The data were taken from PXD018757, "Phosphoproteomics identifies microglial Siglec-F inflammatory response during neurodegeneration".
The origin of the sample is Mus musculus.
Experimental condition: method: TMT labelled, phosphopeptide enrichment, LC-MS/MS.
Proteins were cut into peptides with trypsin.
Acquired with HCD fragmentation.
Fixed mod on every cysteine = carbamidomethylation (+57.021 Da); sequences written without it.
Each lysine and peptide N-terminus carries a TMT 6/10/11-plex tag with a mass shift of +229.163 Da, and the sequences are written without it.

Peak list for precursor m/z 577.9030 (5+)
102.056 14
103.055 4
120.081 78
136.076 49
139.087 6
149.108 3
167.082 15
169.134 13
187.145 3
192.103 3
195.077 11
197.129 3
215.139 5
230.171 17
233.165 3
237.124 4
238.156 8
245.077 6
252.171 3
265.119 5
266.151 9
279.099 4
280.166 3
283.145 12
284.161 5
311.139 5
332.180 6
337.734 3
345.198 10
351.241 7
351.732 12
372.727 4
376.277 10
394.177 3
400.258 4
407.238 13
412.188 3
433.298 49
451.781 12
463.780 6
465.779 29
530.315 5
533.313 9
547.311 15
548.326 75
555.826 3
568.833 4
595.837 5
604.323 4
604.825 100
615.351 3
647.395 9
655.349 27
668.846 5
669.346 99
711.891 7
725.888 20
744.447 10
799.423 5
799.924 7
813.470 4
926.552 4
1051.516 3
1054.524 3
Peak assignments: y1 = 376.277; y2 = 433.298; y3 = 548.326; y4 = 647.395; y5 = 744.447; y5^2 = 372.727; b1 = 345.198; b2^2 = 351.732; b3^2 = 400.258; b4^2 = 465.779; b5^2 = 547.311; b6^2 = 604.825; b7^2 = 669.346; b8^2 = 725.888; b9^2 = 799.423; y3-H2O = 530.315; y3-NH3^2 = 266.151; y6-H3PO4 = 813.470; y6-H3PO4^2 = 407.238; y7-H3PO4 = 926.552; y7-H3PO4^2 = 463.780; y9-H3PO4^2 = 595.837; internal PV-CO = 169.134; internal TL-CO = 187.145; internal PV = 197.129; internal TL = 215.139; internal YT-CO = 237.124; internal DE = 245.077; internal YT = 265.119; internal YD = 279.099; internal FY-CO = 283.145; internal FY = 311.139; internal FYT-H2O = 394.177; internal FYT = 412.188; immonium E = 102.056; immonium F = 120.081; immonium Y = 136.076; tag ion = 230.171; b9^2 isotope = 799.924
ID: DKPMYDEIFYTLS[Phospho]PVDGK
P(correct): 99%
Elemental formula: C121[13C]12H205N23[15N]3O40PS
Theoretical neutral mass: 2884.4578 Da
Backbone bonds with an ion: 14 of 17
From protein: EH domain-containing protein 3 (Ehd3, Q9QXY6)
Measured neutral mass: 2884.479 Da
Residues whose order the peaks leave open: Y10-S13